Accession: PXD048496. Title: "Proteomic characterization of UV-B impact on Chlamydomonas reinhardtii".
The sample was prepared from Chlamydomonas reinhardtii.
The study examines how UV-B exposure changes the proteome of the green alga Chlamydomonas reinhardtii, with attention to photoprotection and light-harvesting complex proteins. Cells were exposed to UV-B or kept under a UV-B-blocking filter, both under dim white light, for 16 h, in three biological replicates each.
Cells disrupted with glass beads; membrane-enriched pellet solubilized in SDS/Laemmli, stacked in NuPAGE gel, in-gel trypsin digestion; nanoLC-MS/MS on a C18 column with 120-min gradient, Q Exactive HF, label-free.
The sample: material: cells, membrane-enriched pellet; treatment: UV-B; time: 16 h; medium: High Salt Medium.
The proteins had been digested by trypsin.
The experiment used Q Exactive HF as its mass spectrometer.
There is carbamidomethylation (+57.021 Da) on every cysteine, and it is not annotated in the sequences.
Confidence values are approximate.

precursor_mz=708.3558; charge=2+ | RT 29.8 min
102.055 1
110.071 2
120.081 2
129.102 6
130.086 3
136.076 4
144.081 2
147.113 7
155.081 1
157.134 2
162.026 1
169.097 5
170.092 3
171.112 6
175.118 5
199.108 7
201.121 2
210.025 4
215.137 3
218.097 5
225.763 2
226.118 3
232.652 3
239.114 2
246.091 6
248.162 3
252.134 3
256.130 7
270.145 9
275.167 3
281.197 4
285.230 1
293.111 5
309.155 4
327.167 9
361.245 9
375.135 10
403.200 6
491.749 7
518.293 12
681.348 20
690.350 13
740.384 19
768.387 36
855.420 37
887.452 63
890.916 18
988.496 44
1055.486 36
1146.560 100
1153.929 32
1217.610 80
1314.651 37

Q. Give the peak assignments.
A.
  102.055 E immonium
  120.081 F immonium
  129.102 y1-H2O
  130.086 y1-NH3
  136.076 Y immonium
  147.113 y1
  169.097 int. PA
  171.112 a2
  199.108 b2
  226.118 int. PAG
  252.134 b3-H2O
  270.145 b3
  293.111 int. YE
  309.155 b4-H2O
  327.167 b4
  361.245 y3
  740.384 y6
  887.452 y7
  988.496 y8
  1146.560 y10
  1217.610 y11
  1314.651 y12

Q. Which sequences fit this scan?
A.
1) TPAGTTFSYETLK - very strong

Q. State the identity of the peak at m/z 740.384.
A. Identity of m/z 740.384: y6 - the last 6 residues (SYETLK), charge 1+.

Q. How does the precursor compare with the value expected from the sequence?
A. The m/z calculates to 708.3563, so the error is -0.7 ppm.

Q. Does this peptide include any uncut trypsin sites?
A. There are none.

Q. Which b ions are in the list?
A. b2, b3 and b4.